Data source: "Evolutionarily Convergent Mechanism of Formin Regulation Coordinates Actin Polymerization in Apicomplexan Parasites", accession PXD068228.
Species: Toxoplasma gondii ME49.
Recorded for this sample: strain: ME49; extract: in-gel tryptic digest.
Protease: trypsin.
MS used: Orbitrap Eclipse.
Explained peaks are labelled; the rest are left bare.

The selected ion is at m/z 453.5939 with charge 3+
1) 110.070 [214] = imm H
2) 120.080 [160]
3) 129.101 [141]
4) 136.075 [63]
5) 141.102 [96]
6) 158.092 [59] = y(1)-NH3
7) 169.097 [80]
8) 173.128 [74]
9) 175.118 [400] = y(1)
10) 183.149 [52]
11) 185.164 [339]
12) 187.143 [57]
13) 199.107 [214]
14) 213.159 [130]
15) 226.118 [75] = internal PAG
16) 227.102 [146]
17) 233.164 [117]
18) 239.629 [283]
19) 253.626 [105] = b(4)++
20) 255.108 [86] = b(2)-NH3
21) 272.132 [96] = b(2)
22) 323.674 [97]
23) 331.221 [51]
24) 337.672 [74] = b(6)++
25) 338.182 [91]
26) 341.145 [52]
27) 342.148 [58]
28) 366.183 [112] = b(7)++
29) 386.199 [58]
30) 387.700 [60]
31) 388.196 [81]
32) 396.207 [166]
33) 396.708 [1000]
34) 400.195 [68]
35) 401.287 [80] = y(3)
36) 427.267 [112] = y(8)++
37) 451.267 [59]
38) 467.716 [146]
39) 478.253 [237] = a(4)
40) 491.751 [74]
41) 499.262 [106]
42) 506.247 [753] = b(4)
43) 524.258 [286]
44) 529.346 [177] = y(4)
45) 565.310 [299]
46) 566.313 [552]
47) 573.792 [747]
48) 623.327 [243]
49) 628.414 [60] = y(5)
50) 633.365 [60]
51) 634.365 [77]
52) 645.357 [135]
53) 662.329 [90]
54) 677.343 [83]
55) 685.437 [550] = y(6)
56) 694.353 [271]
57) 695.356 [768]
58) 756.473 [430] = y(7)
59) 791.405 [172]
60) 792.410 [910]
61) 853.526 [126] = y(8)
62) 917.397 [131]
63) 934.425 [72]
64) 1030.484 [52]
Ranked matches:
1. DRPHPAGVQLLR	firm
Modified residues: none
Molecular formula: C59H99N21O16
Calculated monoisotopic mass: 1357.7579 Da
Intensity explained: 29%
Cleavages seen: 8 of 11
Measured neutral mass: 1357.760 Da